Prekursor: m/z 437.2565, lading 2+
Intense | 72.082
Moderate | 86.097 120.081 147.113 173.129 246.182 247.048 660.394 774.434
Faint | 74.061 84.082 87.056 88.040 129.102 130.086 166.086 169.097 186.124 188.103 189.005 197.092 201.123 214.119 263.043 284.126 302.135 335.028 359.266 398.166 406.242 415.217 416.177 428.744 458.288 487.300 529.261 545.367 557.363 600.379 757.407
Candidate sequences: {"VNDSVLVK": "near certain, 99%"}
PTMs: none | Elemental formula: C38H68N10O13 | Bonds covered: 7 of 7 | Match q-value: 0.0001 | Organism: Saccharomyces cerevisiae | Measured neutral mass: 872.498 Da
Labelled peaks:
ion	m/z
immonium V	72.08
y6	660.39
y7	774.43
immonium L/I	86.10
y1	147.11
y2	246.18
b2-NH3	197.09
b2	214.12
y3	359.27
y1-NH3	130.09
y1-H2O	129.10
y5	545.37
y7-NH3	757.41
immonium K-NH3	84.08
DSVL internal	415.22
immonium N	87.06
DSV internal	302.14
a2	186.12
b4-H2O	398.17
b4	416.18
DSV-H2O internal	284.13
precursor-NH3++	428.74
immonium D	88.04

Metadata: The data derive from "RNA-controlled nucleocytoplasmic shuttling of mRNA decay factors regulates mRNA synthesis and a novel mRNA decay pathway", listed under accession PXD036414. The origin of the sample is Saccharomyces cerevisiae. Sample details: treatment: anti-FLAG pull-down (bait Xrn1-FLAG); extract: SDS-PAGE in-gel tryptic digest. The proteins had been digested by trypsin. For these measurements the instrument was Q Exactive and fragmentation was done by HCD.